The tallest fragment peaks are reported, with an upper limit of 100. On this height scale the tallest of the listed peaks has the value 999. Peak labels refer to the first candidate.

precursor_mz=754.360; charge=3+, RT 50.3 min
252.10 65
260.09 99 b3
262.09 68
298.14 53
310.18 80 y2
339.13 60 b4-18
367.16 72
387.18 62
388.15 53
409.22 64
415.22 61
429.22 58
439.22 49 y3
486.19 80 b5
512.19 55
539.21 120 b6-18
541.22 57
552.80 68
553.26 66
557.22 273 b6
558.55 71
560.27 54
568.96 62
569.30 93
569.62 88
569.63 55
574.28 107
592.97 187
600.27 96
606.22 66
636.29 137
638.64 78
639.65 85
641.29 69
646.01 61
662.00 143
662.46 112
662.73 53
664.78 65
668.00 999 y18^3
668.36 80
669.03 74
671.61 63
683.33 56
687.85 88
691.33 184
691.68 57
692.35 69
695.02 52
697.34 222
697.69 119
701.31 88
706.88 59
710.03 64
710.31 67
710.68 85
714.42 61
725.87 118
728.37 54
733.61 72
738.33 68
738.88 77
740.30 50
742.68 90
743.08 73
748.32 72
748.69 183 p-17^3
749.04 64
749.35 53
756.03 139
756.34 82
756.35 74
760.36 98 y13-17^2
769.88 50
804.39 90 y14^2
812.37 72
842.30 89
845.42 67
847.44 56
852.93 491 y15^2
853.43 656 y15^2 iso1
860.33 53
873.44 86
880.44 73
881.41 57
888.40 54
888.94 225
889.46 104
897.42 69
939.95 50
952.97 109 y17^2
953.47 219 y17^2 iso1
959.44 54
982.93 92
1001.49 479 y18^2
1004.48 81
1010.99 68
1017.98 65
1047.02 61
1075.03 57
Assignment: DGSPEAPASPEREEVALSEYK [90%]
PTMs: none
Molecular formula: C96H149N25O38
Protein's organism: Homo sapiens
Precursor neutral mass: 2260.058 Da
Order not fixed by the main ion series: D1-S3, A8-S18, Y20-K21

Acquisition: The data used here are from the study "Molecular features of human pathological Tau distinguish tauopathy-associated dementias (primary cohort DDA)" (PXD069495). Species: Homo sapiens. The protein sample was treated with trypsin for digestion. Spectra were acquired on timsTOF Pro.